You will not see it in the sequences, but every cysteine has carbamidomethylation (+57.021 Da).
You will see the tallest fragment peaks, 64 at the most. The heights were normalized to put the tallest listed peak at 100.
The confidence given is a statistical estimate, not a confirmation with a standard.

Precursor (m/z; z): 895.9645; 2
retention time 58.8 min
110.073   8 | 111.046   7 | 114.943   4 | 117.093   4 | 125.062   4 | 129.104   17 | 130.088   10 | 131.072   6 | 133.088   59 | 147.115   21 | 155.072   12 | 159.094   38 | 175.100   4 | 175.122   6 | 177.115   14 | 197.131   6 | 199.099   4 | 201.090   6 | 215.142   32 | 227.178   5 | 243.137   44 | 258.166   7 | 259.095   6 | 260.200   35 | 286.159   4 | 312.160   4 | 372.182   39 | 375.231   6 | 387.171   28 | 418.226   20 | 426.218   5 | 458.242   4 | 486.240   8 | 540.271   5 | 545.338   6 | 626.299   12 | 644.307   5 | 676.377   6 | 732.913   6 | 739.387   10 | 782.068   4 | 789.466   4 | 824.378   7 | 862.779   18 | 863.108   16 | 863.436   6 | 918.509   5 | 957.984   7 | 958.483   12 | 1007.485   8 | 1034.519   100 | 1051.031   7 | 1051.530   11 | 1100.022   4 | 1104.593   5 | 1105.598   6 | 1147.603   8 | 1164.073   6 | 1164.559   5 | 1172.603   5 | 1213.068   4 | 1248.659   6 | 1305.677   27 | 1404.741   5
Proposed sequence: AEWVGTIPIGYADGWR
Probability: 90%
PTMs: none; Calculated monoisotopic mass: 1789.8788 Da; Error: +19.9 ppm; Explained intensity: 35%; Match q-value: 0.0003; From protein: Alanine racemase (CKN69_09010, A0A7Z8CZR9); Organism: Carnobacterium divergens; Order not shown by the fragments: A1-E2, P8-I9, G10-D13, G14-W15
Fragment ions: y1 at 175.122, y3 at 418.226, y7 at 824.378, y9 at 1034.519, y10 at 1147.603, y11 at 1248.659, y12 at 1305.677, y13 at 1404.741, b2 at 201.090, b3 at 387.171, b4 at 486.240, b6 at 644.307, b6-H2O at 626.299, b7-H2O at 739.387, imm. W at 159.094

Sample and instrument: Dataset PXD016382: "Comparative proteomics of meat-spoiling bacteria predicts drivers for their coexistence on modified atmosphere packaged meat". Recorded for this sample: material: bacterial cells; medium: meat simulation medium; time: exponential growth phase. Proteolysis was carried out with trypsin. Instrument: Q Exactive HF-X, HCD.